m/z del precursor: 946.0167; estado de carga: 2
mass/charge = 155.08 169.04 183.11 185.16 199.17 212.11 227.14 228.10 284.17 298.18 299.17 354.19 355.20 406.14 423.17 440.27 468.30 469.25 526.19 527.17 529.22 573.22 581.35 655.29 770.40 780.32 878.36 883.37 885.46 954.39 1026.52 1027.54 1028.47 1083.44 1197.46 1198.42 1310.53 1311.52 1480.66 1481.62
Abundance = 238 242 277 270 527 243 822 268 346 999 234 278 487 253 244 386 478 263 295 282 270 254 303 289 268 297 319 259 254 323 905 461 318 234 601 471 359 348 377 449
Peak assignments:
  155.08 y1
  199.17 a2
  227.14 b2
  298.18 b3
  354.19 y3
  440.27 a5
  468.30 b5
  526.19 y5
  581.35 b6
  655.29 y6
  770.40 y7
  883.37 y8
  954.39 y9
  1083.44 y10
  1197.46 y11
  1198.42 y11 isotope
  1310.53 y12
  1311.52 y12 isotope
  1480.66 y14
Interpretation: ILAIGLINEALDEGDAQK(+8) (confidence 99%)
Mods: a heavy SILAC label on K18
Elemental formula: C76[13C]6H139N19[15N]2O29
Error: -0.1 ppm
Matched intensity: 53%
Protein match: Ras GTPase-activating-like protein IQGAP1 (IQGAP1, P46940)
Protein's organism: Homo sapiens
Residues whose order the peaks leave open: G14-D15, A16-Q17

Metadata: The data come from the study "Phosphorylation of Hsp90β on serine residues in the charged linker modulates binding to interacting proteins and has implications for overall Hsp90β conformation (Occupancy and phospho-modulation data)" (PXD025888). The sample is from Homo sapiens. MS used: Orbitrap Fusion. Fragment m/z values are accurate only to about 0.5.